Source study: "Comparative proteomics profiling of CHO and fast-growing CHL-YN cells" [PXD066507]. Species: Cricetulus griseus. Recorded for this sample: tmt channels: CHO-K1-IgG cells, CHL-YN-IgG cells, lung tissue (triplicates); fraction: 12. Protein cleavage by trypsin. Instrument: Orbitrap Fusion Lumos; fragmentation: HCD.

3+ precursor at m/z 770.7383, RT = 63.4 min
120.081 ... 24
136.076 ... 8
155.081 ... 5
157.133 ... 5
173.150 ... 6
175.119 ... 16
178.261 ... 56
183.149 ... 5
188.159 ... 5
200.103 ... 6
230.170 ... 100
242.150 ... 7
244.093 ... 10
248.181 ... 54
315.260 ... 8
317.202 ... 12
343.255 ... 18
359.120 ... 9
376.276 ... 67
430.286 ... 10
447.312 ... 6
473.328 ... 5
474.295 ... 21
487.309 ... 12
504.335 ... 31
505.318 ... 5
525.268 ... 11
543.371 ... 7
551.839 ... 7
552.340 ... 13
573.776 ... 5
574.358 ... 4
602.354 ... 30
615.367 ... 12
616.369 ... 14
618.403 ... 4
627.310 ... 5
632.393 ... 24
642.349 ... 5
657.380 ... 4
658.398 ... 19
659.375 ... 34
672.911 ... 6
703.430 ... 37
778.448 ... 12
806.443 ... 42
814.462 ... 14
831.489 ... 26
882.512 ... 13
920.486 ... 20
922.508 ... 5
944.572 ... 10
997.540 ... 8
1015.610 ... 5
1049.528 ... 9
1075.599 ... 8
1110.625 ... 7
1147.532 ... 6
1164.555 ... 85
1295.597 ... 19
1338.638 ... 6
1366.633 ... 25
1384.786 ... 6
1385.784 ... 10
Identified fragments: 376.28 = y1 +K[TMT6plex], 504.34 = y2 +Q, 632.39 = y3 +Q, 703.43 = y4 +A, 831.49 = y5 +Q, 944.57 = y6 +I, 1015.61 = y7 +A, 343.26 = b1 +[TMT6plex]-L, 474.30 = b2 +M, 602.35 = b3 +Q, 659.38 = b4 +G, 806.44 = b5 +F, 920.49 = b6 +N, 1049.53 = b7 +E, 1164.56 = b8 +D, 1295.60 = b9 +M, 1366.63 = b10 +A, 487.31 = y2-NH3, 615.37 = y3-NH3, 814.46 = y5-NH3, 642.35 = b4-NH3, 1147.53 = b8-NH3, 315.26 = a1, 574.36 = a3, 778.45 = a5, 1338.64 = a10, 200.10 = internal-QA, 242.15 = internal-IQ, 244.09 = internal-NE, 359.12 = internal-NED, 120.08 = imm(F), 230.17 = cleaved tag
Shortlist:
#1 [TMT6plex]-LMQGFNEDMAIQAQQK[TMT6plex] (confidence 99%)
Modified residues: a TMT 6/10/11-plex tag on the N-terminus and a TMT 6/10/11-plex tag on K16; Chemical formula: C94[13C]8H166N24[15N]2O30S2; Monoisotopic mass: 2309.1914 Da; Explained intensity: 68%; Cleavages seen: 15 of 15